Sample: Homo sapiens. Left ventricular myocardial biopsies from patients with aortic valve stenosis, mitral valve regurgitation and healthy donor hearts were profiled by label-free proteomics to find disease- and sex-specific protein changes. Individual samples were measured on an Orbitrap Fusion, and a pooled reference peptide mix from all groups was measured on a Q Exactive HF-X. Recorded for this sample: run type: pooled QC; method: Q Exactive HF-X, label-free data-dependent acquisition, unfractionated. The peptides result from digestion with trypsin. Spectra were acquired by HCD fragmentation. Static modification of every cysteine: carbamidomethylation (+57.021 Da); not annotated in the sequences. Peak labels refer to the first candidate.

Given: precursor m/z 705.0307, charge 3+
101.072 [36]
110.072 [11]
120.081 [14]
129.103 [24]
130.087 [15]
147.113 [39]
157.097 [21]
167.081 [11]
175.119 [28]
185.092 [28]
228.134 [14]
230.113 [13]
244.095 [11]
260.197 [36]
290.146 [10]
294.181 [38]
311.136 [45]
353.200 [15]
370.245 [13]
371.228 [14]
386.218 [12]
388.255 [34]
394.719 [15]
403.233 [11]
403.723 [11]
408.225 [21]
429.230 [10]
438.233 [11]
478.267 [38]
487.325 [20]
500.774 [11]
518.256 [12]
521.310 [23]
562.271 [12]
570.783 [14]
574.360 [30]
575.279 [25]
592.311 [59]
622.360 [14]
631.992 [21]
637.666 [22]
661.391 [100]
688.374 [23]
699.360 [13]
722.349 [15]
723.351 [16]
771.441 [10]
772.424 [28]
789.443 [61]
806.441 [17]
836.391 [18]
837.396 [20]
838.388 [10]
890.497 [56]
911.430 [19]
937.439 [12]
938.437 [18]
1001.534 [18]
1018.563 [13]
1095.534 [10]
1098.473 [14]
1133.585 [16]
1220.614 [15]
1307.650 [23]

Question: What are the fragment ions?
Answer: 147.113 -> y1 +K, 260.197 -> y2 +L, 388.255 -> y3 +Q, 487.325 -> y4 +V, 574.360 -> y5 +S, 661.391 -> y6 +S, 789.443 -> y7 +Q, 890.497 -> y8 +T, 1018.563 -> y9 +Q, 1133.585 -> y10 +D, 1220.614 -> y11 +S, 1307.650 -> y12 +S, 185.092 -> b2 +PS, 478.267 -> b5 +PPV, 592.311 -> b6 +N, 806.441 -> b8 +LT, 1095.534 -> b11 +SSD, 129.103 -> y1-H2O, 130.087 -> y1-NH3, 370.245 -> y3-H2O, 371.228 -> y3-NH3, 771.441 -> y7-H2O, 772.424 -> y7-NH3, 386.218 -> y7-H2O^2+, 1001.534 -> y9-NH3, 500.774 -> y9-H2O^2+, 167.081 -> b2-H2O, 575.279 -> b6-NH3, 688.374 -> b7-NH3, 157.097 -> a2, 699.360 -> precursor-NH3^3+, 228.134 -> int. NL, 230.113 -> int. QT, 244.095 -> int. DQ, 294.181 -> int. PPV, 408.225 -> int. PPVN, 521.310 -> int. PPVNL, 622.360 -> int. PPVNLT, 101.072 -> imm(Q)

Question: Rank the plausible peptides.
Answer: PSPPVNLTSSDQTQSSVQLK (0.99)